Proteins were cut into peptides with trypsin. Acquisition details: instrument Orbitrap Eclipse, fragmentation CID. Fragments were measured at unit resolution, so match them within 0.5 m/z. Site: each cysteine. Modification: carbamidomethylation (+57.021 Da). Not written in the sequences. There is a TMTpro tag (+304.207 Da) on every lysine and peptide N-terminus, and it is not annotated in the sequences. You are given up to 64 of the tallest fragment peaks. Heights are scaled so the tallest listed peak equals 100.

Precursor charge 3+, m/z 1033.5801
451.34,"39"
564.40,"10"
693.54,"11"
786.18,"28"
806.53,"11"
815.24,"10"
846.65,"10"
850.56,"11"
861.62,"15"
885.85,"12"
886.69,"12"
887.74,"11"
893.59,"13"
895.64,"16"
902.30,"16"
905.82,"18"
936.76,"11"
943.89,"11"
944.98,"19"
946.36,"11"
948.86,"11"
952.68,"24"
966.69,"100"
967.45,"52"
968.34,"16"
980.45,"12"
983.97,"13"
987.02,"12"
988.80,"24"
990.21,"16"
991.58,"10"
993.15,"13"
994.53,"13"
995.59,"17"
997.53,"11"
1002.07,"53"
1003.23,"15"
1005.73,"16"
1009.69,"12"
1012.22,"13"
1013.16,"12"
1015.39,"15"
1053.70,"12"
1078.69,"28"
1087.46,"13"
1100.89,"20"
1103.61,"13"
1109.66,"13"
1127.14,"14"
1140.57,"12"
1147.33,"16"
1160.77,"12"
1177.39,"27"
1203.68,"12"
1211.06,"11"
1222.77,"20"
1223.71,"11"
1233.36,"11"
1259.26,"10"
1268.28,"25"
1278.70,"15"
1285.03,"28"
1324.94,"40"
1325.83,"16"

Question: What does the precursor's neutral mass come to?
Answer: Multiplying (m/z − 1.00728) by 3 gives a neutral mass of 3097.718 Da.

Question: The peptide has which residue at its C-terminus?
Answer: Lysine [K].

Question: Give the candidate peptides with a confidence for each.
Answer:
  SYVGIATLIANYSYTVGQSELIK, almost certain

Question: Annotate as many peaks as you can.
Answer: 451.34 = y1; 564.40 = y2; 786.18 = b12^2+; 806.53 = y4; 846.65 = y12^2+; 893.59 = y5; 895.64 = b6; 995.59 = y15^2+; 1002.07 = b16-H2O^2+; 1078.69 = y7; 1103.61 = b18^2+; 1109.66 = b8; 1147.33 = b19^2+; 1222.77 = b9; 1223.71 = b9 isotope; 1268.28 = b21^2+; 1278.70 = y9; 1324.94 = b22^2+

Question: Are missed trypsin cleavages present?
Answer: No, none.